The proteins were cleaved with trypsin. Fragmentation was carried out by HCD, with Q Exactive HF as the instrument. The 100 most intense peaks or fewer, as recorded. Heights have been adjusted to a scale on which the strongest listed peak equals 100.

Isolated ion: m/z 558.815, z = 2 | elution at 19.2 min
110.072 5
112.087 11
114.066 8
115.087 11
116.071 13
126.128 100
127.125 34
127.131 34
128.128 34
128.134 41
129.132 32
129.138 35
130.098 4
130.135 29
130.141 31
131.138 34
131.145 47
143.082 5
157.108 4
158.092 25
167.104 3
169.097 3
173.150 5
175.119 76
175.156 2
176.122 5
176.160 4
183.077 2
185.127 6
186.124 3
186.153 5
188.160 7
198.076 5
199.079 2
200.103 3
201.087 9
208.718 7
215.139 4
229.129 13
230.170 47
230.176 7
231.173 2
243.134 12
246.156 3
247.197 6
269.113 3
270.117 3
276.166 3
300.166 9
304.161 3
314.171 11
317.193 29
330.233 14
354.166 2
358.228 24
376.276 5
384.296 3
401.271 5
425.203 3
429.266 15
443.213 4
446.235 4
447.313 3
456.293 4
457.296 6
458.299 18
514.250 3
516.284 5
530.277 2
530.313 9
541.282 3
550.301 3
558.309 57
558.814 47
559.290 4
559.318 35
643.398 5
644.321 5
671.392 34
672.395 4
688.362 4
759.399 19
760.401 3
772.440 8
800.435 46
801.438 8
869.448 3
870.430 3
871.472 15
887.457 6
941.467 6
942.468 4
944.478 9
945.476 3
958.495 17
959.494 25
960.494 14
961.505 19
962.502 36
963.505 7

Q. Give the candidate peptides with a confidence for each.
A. (tmt)-QAELEAAR - high

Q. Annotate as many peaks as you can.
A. 112.09 imm. R-NH3; 115.09 AA-CO internal; 126.13 reporter ion; 127.13 reporter ion; 127.13 reporter ion; 128.13 reporter ion; 128.13 reporter ion; 129.13 reporter ion; 129.14 reporter ion; 130.14 reporter ion; 130.14 reporter ion; 131.14 reporter ion; 131.15 reporter ion; 143.08 AA internal; 157.11 y1-H2O; 158.09 y1-NH3; 175.12 y1; 176.12 y1 iso1; 183.08 AE-H2O internal; 201.09 AE internal; 215.14 EL-CO internal; 229.13 y2-NH3; 230.17 tag ion; 231.17 tag ion iso1; 243.13 EL internal; 246.16 y2; 300.17 y3-NH3; 314.17 AEL internal; 317.19 y3; 330.23 a1; 358.23 b1; 401.27 a2; 429.27 b2; 443.21 AELE internal; 446.24 y4; 530.31 a3; 541.28 b3-NH3; 550.30 p-NH3^2; 558.81 p^2; 559.32 p^2 iso1; 643.40 a4; 671.39 b4; 672.40 b4 iso1; 688.36 y6; 759.40 y7; 760.40 y7 iso1; 772.44 a5; 800.44 b5; 801.44 b5 iso1; 871.47 b6

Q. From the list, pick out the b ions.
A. b1, b2, b4, b5 and b6.